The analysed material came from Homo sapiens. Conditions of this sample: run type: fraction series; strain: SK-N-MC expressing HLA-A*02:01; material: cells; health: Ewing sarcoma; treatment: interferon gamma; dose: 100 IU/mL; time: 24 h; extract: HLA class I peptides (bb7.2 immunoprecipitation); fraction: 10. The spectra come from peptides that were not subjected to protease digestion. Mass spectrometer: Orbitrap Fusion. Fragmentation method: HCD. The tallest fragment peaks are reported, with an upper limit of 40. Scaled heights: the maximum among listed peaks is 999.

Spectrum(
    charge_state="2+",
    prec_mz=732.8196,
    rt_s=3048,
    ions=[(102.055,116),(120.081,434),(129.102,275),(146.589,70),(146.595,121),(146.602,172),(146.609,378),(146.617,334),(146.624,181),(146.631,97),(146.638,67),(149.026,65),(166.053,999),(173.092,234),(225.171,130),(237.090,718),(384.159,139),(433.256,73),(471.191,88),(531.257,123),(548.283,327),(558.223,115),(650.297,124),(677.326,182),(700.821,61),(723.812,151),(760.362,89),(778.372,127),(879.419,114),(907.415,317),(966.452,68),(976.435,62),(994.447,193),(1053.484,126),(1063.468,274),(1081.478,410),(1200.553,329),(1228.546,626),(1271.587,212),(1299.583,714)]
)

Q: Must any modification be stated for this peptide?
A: Yes, report oxidation on M12.

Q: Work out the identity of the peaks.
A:
mz,ion
166.05,y1
237.09,y2
1299.58,b11
1228.55,b10
120.08,imm F
1081.48,b9
1200.55,a10
548.28,b4
907.42,b7
1063.47,b9-H2O
173.09,y2-CH4SO
1271.59,a11
994.45,b8
677.33,b5
723.81,prec-H2O^2
384.16,y3
778.37,b6
1053.48,a9
650.30,b11^2
531.26,b4-NH3
102.06,imm E
558.22,y5
879.42,a7
760.36,b6-H2O
471.19,y4
433.26,b3
966.45,a8
976.44,b8-H2O
700.82,prec-CH4SO^2

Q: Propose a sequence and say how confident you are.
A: RLYDETESSFAM[Oxidation], probability 0.99

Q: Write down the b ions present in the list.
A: b3, b4, b5, b6, b7, b8, b9, b10 and b11.

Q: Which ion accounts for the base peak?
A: m/z 166.053 represents y1, namely the last residue (M), charge 1+.

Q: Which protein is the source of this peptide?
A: Meiosis-specific with OB domain-containing protein (MEIOB, Q8N635), residues 197 to 208.

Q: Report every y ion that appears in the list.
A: y1, y2, y3, y4 and y5.